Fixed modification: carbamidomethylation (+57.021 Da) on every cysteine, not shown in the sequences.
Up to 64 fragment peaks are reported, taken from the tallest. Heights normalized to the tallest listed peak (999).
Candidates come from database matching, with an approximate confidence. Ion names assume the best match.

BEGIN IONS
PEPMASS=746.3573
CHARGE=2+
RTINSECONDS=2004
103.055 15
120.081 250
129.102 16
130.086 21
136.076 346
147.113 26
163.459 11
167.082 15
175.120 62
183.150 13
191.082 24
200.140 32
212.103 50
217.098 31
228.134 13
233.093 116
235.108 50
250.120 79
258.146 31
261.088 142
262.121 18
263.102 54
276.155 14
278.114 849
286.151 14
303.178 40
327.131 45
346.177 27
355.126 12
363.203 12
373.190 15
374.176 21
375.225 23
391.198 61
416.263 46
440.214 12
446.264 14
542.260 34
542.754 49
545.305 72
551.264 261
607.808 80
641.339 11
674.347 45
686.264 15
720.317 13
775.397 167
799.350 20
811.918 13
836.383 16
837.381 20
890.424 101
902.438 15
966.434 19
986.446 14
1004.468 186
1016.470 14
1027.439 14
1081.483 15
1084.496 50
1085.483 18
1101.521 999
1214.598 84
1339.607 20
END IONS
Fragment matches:
m/z 175.120: y1+
m/z 303.178: y2+
m/z 416.263: y3+
m/z 545.305: y4+
m/z 674.347: y5+
m/z 775.397: y6+
m/z 890.424: y7+
m/z 1004.468: y8+
m/z 1101.521: y9+
m/z 551.264: y9++
m/z 1214.598: y10+
m/z 607.808: y10++
m/z 278.114: b2+
m/z 391.198: b3+
m/z 286.151: y2-NH3+
m/z 1084.496: y9-NH3+
m/z 542.260: y9-H2O++
m/z 542.754: y9-NH3++
m/z 261.088: b2-NH3+
m/z 373.190: b3-H2O+
m/z 374.176: b3-NH3+
m/z 250.120: a2+
m/z 363.203: a3+
m/z 200.140: internal NL-CO
m/z 212.103: internal PN
m/z 228.134: internal NL
m/z 327.131: internal PND
m/z 440.214: internal LPND
m/z 686.264: internal PNDTEE
m/z 136.076: Imm-Y
Ranked matches:
1) YNLPNDTEELQR (confidence 0.99)
Modifications: none | Formula: C63H98N18O24 | Explained intensity: 80% | From protein: Methyltransferase (FUG_LOCUS202887, A0A4E9DI74) | Protein positions: 57-68 | Species: Gibberella zeae

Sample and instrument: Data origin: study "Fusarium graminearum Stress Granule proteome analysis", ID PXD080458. Biological source: Fusarium graminearum. Experimental condition: extract: stress granule-enriched fraction. Peptides were produced with trypsin as the protease. Data were collected on Q Exactive.